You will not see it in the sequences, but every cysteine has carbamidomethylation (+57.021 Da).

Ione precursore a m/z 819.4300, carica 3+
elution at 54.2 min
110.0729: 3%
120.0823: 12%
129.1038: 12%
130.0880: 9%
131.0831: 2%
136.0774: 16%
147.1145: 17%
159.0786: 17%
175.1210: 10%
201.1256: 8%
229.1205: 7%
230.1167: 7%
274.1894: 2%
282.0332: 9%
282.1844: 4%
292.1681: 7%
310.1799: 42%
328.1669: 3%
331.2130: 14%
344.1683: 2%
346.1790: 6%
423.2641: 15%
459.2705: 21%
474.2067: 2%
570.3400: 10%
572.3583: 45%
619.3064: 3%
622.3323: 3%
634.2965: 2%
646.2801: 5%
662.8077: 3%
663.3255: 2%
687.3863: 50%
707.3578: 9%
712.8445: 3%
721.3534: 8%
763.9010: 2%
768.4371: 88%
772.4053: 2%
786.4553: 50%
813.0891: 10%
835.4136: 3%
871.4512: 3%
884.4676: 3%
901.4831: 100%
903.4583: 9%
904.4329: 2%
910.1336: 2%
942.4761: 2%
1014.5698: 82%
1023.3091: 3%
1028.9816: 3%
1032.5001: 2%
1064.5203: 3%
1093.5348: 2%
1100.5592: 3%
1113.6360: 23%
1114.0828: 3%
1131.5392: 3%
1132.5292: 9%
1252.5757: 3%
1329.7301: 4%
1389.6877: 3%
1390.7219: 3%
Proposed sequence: AVQAVQ(+0.98)AMNRICVLDVDLQGVR 25% or AVQAVQAMNRICVLDVDLQGVR as its M+1 isotope 25% or AVQAVQAMN(+0.98)RICVLDVDLQGVR 20% or AVQ(+0.98)AVQAMNRICVLDVDLQGVR 20%
Protein's organism: Homo sapiens | Measured neutral mass: 2455.268 Da
Assigned peaks, taking the likeliest candidate: y8+ 901.4831 | y9+ 1014.5698 | y6+ 687.3863 | y7+ 786.4553 | y5+ 572.3583 | y10+ 1113.6360 | y4+ 459.2705 | y3+ 331.2130 | y1+ 175.1210 | int. VQ(+0.98)-CO 201.1256 | int. VQ(+0.98) 229.1205 | y2+ 274.1894

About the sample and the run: Taxon: Homo sapiens. The technique used to fragment the peptides was HCD.